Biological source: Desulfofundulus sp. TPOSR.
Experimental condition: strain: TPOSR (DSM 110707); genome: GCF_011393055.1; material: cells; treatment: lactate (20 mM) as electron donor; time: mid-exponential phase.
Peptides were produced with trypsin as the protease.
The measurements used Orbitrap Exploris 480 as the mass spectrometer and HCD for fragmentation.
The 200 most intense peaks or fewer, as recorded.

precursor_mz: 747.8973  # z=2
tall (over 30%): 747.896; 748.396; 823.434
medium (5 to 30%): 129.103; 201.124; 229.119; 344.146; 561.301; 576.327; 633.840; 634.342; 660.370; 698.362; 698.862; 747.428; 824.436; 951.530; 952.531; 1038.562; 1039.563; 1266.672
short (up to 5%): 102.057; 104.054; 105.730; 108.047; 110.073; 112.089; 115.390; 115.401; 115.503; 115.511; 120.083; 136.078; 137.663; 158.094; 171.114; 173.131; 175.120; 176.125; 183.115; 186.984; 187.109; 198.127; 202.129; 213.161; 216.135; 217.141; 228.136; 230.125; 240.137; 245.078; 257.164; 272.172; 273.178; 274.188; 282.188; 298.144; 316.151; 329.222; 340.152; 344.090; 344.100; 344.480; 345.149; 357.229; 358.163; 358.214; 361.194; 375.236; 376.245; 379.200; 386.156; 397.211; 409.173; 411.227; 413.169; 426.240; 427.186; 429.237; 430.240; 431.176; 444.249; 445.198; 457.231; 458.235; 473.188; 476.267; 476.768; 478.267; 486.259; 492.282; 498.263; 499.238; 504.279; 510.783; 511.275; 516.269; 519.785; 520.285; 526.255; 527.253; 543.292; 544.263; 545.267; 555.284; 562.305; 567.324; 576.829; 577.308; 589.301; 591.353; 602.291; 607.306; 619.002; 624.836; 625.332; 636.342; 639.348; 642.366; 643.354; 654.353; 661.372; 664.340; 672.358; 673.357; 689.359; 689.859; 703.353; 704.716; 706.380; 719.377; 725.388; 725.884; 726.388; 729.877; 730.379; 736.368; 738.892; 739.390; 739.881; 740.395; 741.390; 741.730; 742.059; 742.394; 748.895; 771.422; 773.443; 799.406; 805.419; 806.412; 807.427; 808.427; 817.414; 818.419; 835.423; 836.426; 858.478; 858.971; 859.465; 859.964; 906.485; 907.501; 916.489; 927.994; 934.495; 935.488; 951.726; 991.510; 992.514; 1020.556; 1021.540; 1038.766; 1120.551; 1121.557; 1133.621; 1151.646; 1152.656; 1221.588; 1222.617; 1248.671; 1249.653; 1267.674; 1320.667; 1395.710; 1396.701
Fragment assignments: 102.057 (Imm-E); 112.089 (Imm-R-NH3); 136.078 (Imm-Y); 158.094 (y1-NH3); 175.120 (y1); 176.125 (y1 isotope); 201.124 (a2); 202.129 (a2 isotope); 216.135 (internal-SK); 217.141 (internal-SK isotope); 229.119 (b2); 230.125 (b2 isotope); 245.078 (internal-ED); 257.164 (y2-NH3); 274.188 (y2); 316.151 (a3); 329.222 (internal-LSK); 340.152 (internal-EDL-H2O); 344.146 (b3); 345.149 (b3 isotope); 357.229 (y3-H2O); 358.163 (internal-EDL); 358.214 (y3-NH3); 375.236 (y3); 379.200 (internal-SKY); 429.237 (a4); 430.240 (a4 isotope); 444.249 (internal-DLSK); 457.231 (b4); 458.235 (b4 isotope); 476.267 (y8 2+); 476.768 (y8 2+ isotope); 478.267 (internal-SKYV); 492.282 (internal-LSKY); 504.279 (y4); 510.783 (y9-H2O 2+); 511.275 (y9-NH3 2+); 516.269 (a5); 519.785 (y9 2+); 520.285 (y9 2+ isotope); 526.255 (b5-H2O); 527.253 (b5-H2O isotope); 543.292 (y5-H2O); 544.263 (b5); 545.267 (b5 isotope); 561.301 (y5); 562.305 (y5 isotope); 567.324 (y10-H2O 2+); 576.327 (y10 2+); 576.829 (y10 2+ isotope); 624.836 (y11-H2O 2+); 625.332 (y11-H2O 2+ isotope); 633.840 (y11 2+); 634.342 (y11 2+ isotope); 654.353 (b6-H2O); 660.370 (y6); 661.372 (y6 isotope); 672.358 (b6); 673.357 (b6 isotope); 689.359 (y12-H2O 2+); 689.859 (y12-H2O 2+ isotope); 698.362 (y12 2+); 698.862 (y12 2+ isotope); 738.892 (p-H2O 2+); 739.390 (p-H2O 2+ isotope); 747.896 (p 2+); 748.396 (p 2+ isotope); 748.895 (p 2+ 2nd isotope); 805.419 (y7-H2O); 806.412 (y7-NH3); 807.427 (a7); 808.427 (a7 isotope); 817.414 (b7-H2O); 818.419 (b7-H2O isotope); 823.434 (y7); 824.436 (y7 isotope); 835.423 (b7); 836.426 (b7 isotope); 916.489 (b8-H2O); 934.495 (b8); 951.530 (y8); 952.531 (y8 isotope); 991.510 (b9); 992.514 (b9 isotope); 1020.556 (y9-H2O); 1021.540 (y9-NH3); 1038.562 (y9); 1039.563 (y9 isotope); 1120.551 (b10); 1121.557 (b10 isotope); 1151.646 (y10); 1152.656 (y10 isotope); 1248.671 (y11-H2O); 1249.653 (y11-NH3); 1266.672 (y11); 1267.674 (y11 isotope); 1320.667 (b12); 1395.710 (y12)
Hits: {"VEDLSKYVGETVR": 0.99}
Precursor error: +5.0 ppm
Intensity explained: 90%
Cleavages seen: 12 of 12
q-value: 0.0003
Protein match: 4-hydroxy-3-methylbut-2-enyl diphosphate reductase (ispH, A0A1M6HHQ0)
Termini: one end was not made by the enzyme
Stretches of unproven order: none